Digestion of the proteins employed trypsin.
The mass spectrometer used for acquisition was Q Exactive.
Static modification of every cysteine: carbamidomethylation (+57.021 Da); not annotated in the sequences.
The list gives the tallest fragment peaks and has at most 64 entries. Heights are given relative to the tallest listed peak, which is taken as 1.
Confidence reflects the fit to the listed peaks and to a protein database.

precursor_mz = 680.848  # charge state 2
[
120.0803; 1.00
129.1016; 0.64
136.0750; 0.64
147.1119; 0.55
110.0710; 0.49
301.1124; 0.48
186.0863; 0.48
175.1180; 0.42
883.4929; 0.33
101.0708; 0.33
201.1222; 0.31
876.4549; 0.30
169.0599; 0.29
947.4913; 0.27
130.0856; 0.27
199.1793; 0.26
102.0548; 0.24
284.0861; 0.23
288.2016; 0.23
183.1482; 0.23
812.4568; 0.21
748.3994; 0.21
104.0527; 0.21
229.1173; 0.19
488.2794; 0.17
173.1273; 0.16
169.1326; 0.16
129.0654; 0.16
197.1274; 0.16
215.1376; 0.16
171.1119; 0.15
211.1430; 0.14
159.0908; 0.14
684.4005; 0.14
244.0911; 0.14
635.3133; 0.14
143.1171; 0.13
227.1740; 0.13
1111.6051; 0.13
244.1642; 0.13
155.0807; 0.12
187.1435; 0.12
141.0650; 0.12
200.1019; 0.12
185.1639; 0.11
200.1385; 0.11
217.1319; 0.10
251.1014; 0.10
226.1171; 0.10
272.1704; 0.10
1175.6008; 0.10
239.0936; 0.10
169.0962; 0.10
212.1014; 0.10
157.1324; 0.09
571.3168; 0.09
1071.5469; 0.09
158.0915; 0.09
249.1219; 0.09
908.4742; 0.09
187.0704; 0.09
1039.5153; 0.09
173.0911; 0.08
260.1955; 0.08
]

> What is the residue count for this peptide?
Its length is 12 residues.

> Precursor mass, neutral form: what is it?
In daltons, 1359.681, from (m/z − 1.00728) × 2.

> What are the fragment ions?
175.1180 -> y1 | 288.2016 -> y2 | 488.2794 -> y4 | 635.3133 -> y5 | 748.3994 -> y6 | 876.4549 -> y7 | 947.4913 -> y8 | 1175.6008 -> y10 | 186.0863 -> b2 | 301.1124 -> b3 | 571.3168 -> y5-CH4SO | 684.4005 -> y6-CH4SO | 812.4568 -> y7-CH4SO | 883.4929 -> y8-CH4SO | 1111.6051 -> y10-CH4SO | 169.0599 -> b2-NH3 | 284.0861 -> b3-NH3 | 158.0915 -> a2 | 101.0708 -> Q immonium | 102.0548 -> E immonium | 104.0527 -> M immonium

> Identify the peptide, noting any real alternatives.
GQDLAQLM[+15.9949]AEIR
Est. probability: 99%

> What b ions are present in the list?
b2 and b3.